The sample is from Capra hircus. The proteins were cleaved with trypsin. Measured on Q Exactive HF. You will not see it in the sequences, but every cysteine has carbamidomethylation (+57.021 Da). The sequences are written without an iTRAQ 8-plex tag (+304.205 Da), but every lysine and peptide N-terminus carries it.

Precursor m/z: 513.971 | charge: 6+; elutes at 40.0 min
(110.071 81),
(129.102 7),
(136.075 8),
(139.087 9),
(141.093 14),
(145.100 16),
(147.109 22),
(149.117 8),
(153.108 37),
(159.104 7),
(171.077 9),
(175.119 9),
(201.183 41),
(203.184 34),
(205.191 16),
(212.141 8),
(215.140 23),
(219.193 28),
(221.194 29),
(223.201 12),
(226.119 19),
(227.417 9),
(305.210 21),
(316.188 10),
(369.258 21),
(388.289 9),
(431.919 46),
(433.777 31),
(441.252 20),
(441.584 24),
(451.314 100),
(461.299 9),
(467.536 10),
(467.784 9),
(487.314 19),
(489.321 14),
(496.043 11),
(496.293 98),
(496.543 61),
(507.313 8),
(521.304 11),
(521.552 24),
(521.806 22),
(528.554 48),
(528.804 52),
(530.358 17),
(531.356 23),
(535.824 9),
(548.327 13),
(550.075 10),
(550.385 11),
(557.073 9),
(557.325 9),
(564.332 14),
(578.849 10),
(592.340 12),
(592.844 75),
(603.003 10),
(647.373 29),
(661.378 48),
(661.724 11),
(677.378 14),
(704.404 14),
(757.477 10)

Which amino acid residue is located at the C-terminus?
Lysine, K.

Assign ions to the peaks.
110.071 is immonium H | 305.210 is cleaved tag | 369.258 is b1++ | 433.777 is b2++ | 441.252 is b7+++ | 441.584 is b7+++ isotope | 451.314 is y1 | 507.313 is b3++ | 535.824 is b4++ | 550.385 is y2 | 564.332 is b5++ | 592.844 is b6++ | 661.378 is b7++ | 677.378 is int. KDE | 704.404 is b11+++

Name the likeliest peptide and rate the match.
KEFGGGHIKDELFGTVK
Certainty: very strong
Competing matches: -

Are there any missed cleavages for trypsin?
2 found, after K1 and K9.

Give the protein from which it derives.
Toll-like receptor 9 (A0A8C2SP49), residues 205 to 221; the same sequence is also encoded elsewhere (other genes: 4).

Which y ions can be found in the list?
y1 and y2.